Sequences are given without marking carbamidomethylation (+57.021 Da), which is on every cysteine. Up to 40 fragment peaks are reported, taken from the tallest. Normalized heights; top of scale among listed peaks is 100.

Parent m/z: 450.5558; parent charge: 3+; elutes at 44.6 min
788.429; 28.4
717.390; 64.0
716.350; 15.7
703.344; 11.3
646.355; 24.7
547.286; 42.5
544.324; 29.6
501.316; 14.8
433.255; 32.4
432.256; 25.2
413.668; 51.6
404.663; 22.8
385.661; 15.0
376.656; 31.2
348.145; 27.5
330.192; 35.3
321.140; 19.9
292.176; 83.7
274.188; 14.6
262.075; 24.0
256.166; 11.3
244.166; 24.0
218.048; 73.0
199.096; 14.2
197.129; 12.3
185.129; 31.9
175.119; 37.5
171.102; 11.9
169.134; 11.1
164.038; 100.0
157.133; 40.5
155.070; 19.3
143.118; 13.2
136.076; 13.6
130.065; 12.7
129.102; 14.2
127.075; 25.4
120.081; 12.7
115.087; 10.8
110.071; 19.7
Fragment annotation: 244.166 [y2 +PK], 129.102 [y1-18], 143.118 [a2], 136.076 [imm(Y)]
Top hit: VAGCDQAAVYAPK
Reliability: tentative
Runners-up: none
Precursor neutral mass: 1348.646 Da

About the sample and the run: The biological source of the sample is Mycobacterium tuberculosis H37Rv. The study uses induction of the ribosome-stalling toxin VapC4 in Mycobacterium tuberculosis to find newly synthesized proteins and help annotate open reading frames. A vapC4 expression plasmid was induced (or not) with anhydrotetracycline in a parental strain and a vapBC4 deletion strain, and nascent proteins were labelled and enriched. The proteins had been digested by trypsin. Tandem mass spectra were obtained on Orbitrap Eclipse.